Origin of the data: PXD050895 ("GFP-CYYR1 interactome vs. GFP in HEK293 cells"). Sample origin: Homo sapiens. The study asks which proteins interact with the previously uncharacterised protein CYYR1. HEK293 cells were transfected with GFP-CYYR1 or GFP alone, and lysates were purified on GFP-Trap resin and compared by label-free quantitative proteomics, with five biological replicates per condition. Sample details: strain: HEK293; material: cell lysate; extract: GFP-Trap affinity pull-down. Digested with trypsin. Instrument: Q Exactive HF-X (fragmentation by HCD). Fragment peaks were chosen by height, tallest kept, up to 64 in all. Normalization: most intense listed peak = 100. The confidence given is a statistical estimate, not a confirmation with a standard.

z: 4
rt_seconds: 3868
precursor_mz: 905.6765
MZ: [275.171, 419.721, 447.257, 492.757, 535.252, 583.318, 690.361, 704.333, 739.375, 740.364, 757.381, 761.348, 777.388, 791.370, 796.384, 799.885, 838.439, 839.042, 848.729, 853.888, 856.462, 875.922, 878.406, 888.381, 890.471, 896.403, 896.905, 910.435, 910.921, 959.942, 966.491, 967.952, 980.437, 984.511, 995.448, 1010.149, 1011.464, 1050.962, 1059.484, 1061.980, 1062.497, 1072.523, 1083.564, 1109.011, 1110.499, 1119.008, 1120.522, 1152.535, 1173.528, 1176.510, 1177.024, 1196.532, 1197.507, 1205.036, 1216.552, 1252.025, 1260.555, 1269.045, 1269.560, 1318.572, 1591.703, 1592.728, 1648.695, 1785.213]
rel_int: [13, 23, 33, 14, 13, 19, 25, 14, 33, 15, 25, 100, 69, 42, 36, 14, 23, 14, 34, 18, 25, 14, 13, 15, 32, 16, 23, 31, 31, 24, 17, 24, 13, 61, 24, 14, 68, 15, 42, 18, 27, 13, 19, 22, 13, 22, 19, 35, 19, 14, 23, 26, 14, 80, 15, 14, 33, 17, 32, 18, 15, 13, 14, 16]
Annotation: {"y2 +QK": 275.171, "y4 +ME": 535.252, "y6 +PE": 761.348, "y14^2": 796.384, "y15^2 +D": 853.888, "y16^2 +L": 910.435, "y17^2 +D": 967.952, "y18^2 +S": 1011.464, "y19^2 +T": 1061.980, "y20^2 +N": 1119.008, "y21^2 +D": 1176.510, "y22^2 +G": 1205.036, "y23^2 +Q": 1269.045, "y24^2 +V": 1318.572, "b8": 583.318, "b10 +SS": 757.381, "b11 +V": 856.462, "b12 +Q": 984.511, "b13 +V": 1083.564, "y20-NH3^2": 1110.499, "y22-NH3^2": 1196.532, "y23-NH3^2": 1260.555, "b10-H2O": 739.375, "b11-H2O": 838.439, "b12-H2O": 966.491}
Candidate peptides: {"IGVGGGAASSVQVQGDNTSDLDFGAVQRGDPEMEQK": "probable"}
Elemental formula: C149H239N45O58S | Precursor error: -2.4 ppm | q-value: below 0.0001 | Taxon: Homo sapiens